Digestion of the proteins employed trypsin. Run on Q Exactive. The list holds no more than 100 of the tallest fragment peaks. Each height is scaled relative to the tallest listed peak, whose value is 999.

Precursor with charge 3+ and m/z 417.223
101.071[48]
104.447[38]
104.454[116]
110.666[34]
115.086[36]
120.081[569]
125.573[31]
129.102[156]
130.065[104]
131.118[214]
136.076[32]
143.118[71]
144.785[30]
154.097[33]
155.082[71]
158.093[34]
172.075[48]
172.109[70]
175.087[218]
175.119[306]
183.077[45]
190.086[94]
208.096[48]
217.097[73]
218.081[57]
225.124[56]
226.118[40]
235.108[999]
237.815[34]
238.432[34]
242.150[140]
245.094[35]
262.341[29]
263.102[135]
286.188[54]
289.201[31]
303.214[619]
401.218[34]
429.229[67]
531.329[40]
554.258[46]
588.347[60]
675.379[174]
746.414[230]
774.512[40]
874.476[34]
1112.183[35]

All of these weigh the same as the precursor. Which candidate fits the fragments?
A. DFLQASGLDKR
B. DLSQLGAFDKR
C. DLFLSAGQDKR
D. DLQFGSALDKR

A, i.e. DFLQASGLDKR.

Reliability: 99%
Labelled peaks:
ion	m/z
a2	235.108
y2	303.214
Imm-F	120.081
y1	175.119
y7	746.414
y6	675.379
LQ internal	242.150
b2	263.102
y8-NH3²⁺	429.229
y5	588.347
y2-NH3	286.188
Imm-Q	101.071
y4	531.329
b2-H2O	245.094
y8	874.476
y1-NH3	158.093
y3-NH3	401.218